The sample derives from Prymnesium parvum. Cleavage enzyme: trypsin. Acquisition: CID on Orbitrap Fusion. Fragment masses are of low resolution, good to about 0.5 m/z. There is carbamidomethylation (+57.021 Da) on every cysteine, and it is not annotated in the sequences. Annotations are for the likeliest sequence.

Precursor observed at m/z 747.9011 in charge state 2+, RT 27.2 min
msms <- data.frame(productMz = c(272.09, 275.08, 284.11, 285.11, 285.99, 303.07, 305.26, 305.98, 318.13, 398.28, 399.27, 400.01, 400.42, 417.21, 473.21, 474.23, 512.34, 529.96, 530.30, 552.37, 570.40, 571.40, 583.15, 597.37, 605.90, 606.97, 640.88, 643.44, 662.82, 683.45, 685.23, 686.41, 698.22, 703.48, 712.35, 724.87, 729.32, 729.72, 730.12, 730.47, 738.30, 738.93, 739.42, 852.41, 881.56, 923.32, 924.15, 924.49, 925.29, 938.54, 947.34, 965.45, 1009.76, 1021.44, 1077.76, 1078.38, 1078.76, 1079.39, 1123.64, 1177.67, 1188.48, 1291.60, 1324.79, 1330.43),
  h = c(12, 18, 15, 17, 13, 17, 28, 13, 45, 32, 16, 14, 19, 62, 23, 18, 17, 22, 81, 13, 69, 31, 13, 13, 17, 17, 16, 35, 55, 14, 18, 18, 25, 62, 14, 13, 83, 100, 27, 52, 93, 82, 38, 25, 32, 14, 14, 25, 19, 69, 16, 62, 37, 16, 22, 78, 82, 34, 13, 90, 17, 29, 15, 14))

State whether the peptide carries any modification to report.
Negative.

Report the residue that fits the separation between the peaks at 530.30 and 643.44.
Between the peaks lies a gap of 113.14, matching leucine or isoleucine (L/I), for which the residue mass is 113.08.

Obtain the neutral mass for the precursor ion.
The neutral mass is 1493.788 Da, from (m/z − 1.00728) × 2.

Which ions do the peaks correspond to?
y3 +NGK 318.13
y4 +V 417.21
y5 +I 530.30
y6 +I 643.44
y8 +HT 881.56
y9 +G 938.54
y10 +A 1009.76
y11 +N 1123.64
y12^2 +S 605.90
y14 +GG 1324.79
y14^2 662.82
b4 285.11
b10 852.41
b11 +I 965.45
b13 +IV 1177.67
b14 +N 1291.60
y5-H2O 512.34
precursor-H2O^2 738.93

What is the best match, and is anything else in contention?
VAGGSNAGHTIIVNGK
Probability: 99%

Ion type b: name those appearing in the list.
b4, b10, b11, b13 and b14.

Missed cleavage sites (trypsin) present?
Missed sites: 0.

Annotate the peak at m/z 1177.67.
Identity of m/z 1177.67: b13 - the first 13 residues (VAGGSNAGHTIIV), charge 1+.

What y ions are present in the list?
y3, y4, y5, y6, y8, y9, y10, y11, y12 and y14.